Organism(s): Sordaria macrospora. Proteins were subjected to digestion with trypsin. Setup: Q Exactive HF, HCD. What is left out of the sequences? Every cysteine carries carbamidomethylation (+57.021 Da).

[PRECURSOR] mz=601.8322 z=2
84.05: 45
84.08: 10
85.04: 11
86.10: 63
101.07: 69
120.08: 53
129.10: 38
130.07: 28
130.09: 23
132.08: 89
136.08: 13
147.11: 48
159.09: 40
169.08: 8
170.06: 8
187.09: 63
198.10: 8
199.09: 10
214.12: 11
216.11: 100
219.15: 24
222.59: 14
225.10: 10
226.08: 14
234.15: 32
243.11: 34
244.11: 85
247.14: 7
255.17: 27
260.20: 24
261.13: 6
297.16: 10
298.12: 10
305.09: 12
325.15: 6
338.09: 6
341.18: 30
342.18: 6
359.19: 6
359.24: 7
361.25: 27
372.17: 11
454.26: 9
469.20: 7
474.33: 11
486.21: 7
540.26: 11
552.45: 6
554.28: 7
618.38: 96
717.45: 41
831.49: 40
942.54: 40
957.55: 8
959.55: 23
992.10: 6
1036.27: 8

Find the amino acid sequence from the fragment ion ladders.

The precursor m/z of 601.8322 at charge 2+ translates to a neutral mass of 1201.650 Da.

The y ladder begins at 19.018 (water plus a proton) and is read from the C-terminus:
y1 147.11: +128.09 = K
y2 260.20: +113.09 = L/I
y3 361.25: +101.05 = T
y4 474.33: +113.08 = L/I
y6 618.38: +144.05 = tentatively G + S, order unknown
y7 717.45: +99.07 = V
y8 831.49: +114.04 = N
y9 959.55: +128.06 = Q
Last y -> MH+ (whole peptide): 243.11 = tentatively D + K, or G + W, order unknown

b series, reading in from the N-terminus, initial value a proton (1.007):
b2 244.11: +243.10 = tentatively D + K, or D + Q, or E + N, or G + W, order unknown
b3 372.17: +128.06 = Q
b4 486.21: +114.04 = N

The steps fix [243.10]QNV[144.05]LTLK, where a mass stands for residues that they leave open. Each L may be isoleucine.

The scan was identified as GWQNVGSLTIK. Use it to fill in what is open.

243.10 = GW (calculated 243.101)
144.05 = GS (calculated 144.053)
The whole peptide comes to 1201.646 Da, against 1201.650 measured.

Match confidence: confident
Interpreted peaks:
a2	216.11
y6	618.38
b2	244.11
imm Q	101.07
imm L/I	86.10
y1	147.11
imm Q-NH3	84.05
y7	717.45
imm W	159.09
y9-NH3	942.54
y8	831.49
y1-H2O	129.10
int QN	243.11
y3	361.25
y2	260.20
y1-NH3	130.09
y9	959.55
b3	372.17
y4	474.33
int NV	214.12
imm K-NH3	84.08
b4	486.21
int GSLT	359.19
int QNV	342.18